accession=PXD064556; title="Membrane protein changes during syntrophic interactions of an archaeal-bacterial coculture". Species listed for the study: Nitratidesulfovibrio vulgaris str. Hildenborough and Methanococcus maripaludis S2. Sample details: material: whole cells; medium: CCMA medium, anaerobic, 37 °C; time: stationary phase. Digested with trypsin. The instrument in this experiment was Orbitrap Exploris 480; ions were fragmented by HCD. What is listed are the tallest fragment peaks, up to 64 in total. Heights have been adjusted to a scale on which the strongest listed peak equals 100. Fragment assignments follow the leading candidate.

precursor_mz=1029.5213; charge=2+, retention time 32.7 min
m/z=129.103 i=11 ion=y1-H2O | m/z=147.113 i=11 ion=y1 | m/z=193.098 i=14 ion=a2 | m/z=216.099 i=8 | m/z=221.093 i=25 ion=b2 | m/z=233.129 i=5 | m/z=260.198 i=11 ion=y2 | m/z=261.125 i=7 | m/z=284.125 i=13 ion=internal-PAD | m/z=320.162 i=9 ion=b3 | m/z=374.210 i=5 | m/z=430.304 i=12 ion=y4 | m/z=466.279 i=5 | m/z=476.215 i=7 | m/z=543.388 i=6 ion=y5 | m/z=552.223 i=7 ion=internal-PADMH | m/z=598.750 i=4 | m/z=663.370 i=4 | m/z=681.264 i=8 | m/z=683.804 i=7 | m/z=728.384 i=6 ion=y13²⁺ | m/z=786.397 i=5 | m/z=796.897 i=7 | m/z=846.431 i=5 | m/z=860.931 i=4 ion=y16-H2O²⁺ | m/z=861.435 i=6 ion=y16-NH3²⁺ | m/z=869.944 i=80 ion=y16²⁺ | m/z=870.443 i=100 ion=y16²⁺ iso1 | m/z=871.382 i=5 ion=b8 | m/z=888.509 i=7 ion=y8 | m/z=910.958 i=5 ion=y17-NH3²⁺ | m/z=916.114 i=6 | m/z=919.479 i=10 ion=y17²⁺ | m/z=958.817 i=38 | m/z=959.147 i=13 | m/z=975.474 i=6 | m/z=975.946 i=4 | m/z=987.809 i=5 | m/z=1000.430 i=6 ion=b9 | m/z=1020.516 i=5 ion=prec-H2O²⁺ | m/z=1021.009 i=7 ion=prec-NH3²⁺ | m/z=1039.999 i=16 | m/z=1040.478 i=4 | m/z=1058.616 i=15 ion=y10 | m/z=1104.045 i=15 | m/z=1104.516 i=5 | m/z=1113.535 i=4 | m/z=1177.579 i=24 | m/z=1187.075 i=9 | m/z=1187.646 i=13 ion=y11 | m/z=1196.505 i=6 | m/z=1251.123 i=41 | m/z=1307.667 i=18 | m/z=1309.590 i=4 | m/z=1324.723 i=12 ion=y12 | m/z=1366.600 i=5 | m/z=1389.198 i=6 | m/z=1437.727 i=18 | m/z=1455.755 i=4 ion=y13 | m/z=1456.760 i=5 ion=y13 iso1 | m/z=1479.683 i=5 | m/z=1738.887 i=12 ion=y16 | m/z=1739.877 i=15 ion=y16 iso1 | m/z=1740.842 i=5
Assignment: GYVPADMHEGLSEEIGLIK
Confidence: very high
Competing matches: none found
Theoretical neutral mass: 2057.0139 Da
Explained intensity: 56%
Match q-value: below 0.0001